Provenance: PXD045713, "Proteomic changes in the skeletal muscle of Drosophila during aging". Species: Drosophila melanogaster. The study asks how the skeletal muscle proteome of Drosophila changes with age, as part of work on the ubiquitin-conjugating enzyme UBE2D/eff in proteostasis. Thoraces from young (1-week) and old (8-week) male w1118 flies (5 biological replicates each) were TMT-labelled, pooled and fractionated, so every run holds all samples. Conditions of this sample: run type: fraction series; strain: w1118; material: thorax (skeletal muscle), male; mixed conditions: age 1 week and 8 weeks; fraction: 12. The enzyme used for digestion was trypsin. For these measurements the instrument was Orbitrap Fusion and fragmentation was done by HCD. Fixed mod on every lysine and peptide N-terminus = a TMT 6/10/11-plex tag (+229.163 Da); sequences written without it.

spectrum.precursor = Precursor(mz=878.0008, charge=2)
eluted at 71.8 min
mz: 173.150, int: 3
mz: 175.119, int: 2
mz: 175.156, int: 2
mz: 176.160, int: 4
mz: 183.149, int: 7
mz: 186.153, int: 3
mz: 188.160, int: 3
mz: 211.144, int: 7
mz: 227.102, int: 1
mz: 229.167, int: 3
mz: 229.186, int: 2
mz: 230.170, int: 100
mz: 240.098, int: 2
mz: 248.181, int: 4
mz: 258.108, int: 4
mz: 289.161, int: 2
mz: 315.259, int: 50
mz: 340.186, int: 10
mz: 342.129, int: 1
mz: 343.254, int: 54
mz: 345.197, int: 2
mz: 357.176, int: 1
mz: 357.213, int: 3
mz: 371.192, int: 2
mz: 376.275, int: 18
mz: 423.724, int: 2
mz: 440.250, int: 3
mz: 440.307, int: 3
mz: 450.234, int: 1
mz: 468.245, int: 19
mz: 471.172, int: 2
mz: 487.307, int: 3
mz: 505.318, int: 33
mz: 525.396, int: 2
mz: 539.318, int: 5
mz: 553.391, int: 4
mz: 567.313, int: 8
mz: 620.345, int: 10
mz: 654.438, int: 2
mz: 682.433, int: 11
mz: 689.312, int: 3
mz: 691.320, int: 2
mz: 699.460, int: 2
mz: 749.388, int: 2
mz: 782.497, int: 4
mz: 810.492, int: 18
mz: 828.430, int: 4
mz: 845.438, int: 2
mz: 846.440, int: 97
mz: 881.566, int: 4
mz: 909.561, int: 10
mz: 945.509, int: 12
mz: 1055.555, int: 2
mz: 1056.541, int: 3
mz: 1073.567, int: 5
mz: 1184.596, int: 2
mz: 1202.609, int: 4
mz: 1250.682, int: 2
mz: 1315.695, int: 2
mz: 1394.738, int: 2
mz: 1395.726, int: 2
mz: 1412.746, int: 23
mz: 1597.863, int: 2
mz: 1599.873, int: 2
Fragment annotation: 376.28 y1 | 505.32 y2 | 620.35 y3 | 749.39 y4 | 846.44 y5 | 423.72 y5^2+ | 945.51 y6 | 1073.57 y7 | 1202.61 y8 | 1315.70 y9 | 1412.75 y10 | 343.25 b1 | 440.31 b2 | 553.39 b3 | 682.43 b4 | 810.49 b5 | 909.56 b6 | 1250.68 b9 | 487.31 y2-18 | 828.43 y5-18 | 1055.56 y7-18 | 1056.54 y7-17 | 1184.60 y8-18 | 1394.74 y10-18 | 1395.73 y10-17 | 315.26 a1 | 525.40 a3 | 654.44 a4 | 782.50 a5 | 881.57 a6 | 183.15 internal-PL-28 | 211.14 internal-PL | 227.10 internal-PE | 240.10 internal-EQ-18 | 258.11 internal-EQ | 340.19 internal-PLE | 342.13 internal-PED | 357.18 internal-EQV | 371.19 internal-LEQ | 468.25 internal-PLEQ | 471.17 internal-PEDE | 567.31 internal-PLEQV | 230.17 whole tag
Sequence: IPLEQVPEDEK (99%)
PTMs: only the fixed ones | Elemental formula: C73[13C]8H133N15[15N]2O25 | Monoisotopic mass: 1753.9868 Da | Mass error: +0.2 ppm | Intensity explained: 91% | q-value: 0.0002 | Protein's organism: Drosophila melanogaster